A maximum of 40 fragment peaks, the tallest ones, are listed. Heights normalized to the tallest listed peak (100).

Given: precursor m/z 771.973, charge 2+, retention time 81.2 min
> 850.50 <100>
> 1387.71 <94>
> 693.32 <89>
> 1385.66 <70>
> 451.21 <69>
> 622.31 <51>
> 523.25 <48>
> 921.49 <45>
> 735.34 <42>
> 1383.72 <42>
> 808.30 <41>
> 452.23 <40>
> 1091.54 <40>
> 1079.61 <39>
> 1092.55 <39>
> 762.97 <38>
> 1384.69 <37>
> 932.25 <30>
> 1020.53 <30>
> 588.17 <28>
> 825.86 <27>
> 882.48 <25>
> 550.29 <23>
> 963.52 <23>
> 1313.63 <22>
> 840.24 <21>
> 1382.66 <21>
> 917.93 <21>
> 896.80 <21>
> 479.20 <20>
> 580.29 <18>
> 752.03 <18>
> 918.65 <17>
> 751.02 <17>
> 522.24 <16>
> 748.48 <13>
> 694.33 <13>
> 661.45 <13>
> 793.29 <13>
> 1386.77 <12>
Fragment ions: 451.21 = y_1, 580.29 = y_2, 693.32 = y_3, 808.30 = y_4, 921.49 = y_5, 1020.53 = y_6, 1091.54 = y_7, 523.25 = b_2, 622.31 = b_3, 735.34 = b_4, 850.50 = b_5, 963.52 = b_6, 762.97 = precursor-H2O^2, 694.33 = y_3 iso1
Candidate sequences:
1. [TMTpro]-FAVLDLEK[TMTpro]	0.99
PTMs: a TMTpro tag on the N-terminus and a TMTpro tag on K8
Intensity explained: 47%
Bond coverage: 7 of 7
Source protein: Myomesin-3 (MYOM3, Q5VTT5)
Residues: 560-567
Species: Homo sapiens

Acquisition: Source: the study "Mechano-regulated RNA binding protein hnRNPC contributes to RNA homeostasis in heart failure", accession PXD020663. organism=Homo sapiens. Proteolytic enzyme: trypsin. The measurements used Orbitrap Fusion Lumos as the mass spectrometer and CID for fragmentation. The fragment scans are low resolution (about ±0.5 m/z).